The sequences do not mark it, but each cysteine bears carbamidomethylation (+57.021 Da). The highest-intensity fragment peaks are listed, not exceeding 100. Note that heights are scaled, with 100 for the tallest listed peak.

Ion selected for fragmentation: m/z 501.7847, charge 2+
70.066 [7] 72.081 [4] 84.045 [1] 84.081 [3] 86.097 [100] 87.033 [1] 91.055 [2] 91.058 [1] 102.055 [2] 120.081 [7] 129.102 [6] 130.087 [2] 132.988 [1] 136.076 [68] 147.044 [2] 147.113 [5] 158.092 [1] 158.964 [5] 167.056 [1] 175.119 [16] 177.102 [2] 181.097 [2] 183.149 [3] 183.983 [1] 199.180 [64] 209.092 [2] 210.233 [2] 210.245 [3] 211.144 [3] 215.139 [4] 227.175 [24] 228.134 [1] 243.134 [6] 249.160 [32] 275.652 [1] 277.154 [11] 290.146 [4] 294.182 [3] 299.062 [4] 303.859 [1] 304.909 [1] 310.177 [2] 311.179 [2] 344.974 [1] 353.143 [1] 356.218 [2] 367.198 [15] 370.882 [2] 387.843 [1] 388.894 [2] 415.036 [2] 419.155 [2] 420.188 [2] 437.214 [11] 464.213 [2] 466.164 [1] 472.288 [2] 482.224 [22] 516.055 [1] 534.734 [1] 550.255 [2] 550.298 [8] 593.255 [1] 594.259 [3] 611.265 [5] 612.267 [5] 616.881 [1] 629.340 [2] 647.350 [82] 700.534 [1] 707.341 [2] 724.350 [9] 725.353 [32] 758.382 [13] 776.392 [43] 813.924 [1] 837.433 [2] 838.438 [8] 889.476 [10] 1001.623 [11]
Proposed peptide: IIEPLFDR (0.99)
PTMs: none
Elemental formula: C47H75N11O13
Bond coverage: 7 of 7
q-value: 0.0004
Taxon: Nitrososphaera viennensis
Precursor neutral mass: 1001.555 Da
Ion assignments: L/I immonium = 86.097 | y5 = 647.350 | a2 = 199.180 | y6 = 776.392 | b2 = 227.175 | y1 = 175.119 | y6-H2O = 758.382 | y3 = 437.214 | y7 = 889.476 | y4 = 550.298 | F immonium = 120.081 | P immonium = 70.066 | internal-IE = 243.134 | y2 = 290.146 | internal-IE-CO = 215.139 | internal-PL-CO = 183.149 | internal-PL = 211.144 | E immonium = 102.055 | y5-H2O = 629.340 | b3 = 356.218 | y3-NH3 = 420.188 | E-H2O immonium = 84.045 | y4++ = 275.652 | y1-NH3 = 158.092

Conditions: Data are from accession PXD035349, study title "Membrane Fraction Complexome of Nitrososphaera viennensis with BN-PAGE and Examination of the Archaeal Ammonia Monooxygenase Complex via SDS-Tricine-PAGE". Organism: Nitrososphaera viennensis EN76. Sample details: strain: EN76; material: membrane fraction; medium: freshwater medium with ammonium chloride and pyruvate; setting: continuous bioreactor culture; extract: n-dodecyl-beta-D-maltoside solubilised membrane proteins, gel bands. The protease here was trypsin. Instrument used: Q Exactive HF. Note that fragments of known charge are reported as if singly charged.